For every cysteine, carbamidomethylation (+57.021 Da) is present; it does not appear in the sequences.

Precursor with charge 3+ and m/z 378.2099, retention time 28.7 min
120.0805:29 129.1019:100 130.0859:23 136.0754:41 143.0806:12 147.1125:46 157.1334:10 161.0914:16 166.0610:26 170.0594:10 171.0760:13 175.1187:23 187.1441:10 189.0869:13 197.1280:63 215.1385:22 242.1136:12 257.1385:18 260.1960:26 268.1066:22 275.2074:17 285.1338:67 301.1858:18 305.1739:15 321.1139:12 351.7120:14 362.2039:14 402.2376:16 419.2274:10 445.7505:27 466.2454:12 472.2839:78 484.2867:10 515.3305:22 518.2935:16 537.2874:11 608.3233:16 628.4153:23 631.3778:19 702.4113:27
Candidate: ELSTALQDKK - near certain, 99%
Modified residues: none
Monoisotopic mass: 1131.6136 Da
Precursor mass error: -5.0 ppm
Backbone bonds with an ion: 7 of 9
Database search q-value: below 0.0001
Precursor neutral mass: 1131.608 Da
Explained peaks: y1-H2O (129.1019), y1-NH3 (130.0859), y1 (147.1125), a2 (215.1385), y2 (275.2074), y6(2+) (351.7120), y7(2+) (402.2376), y8(2+) (445.7505), y4 (518.2935), y5 (631.3778), y6 (702.4113)

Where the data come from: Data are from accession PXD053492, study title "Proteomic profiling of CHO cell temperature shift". Organism of origin: Cricetulus griseus. Sample conditions: strain: CHO-K1 (monoclonal antibody producing); material: cells; medium: SFM-II; treatment: 37 °C (no shift). Digestion was done with trypsin. MS/MS on Orbitrap Eclipse, fragmentation by HCD.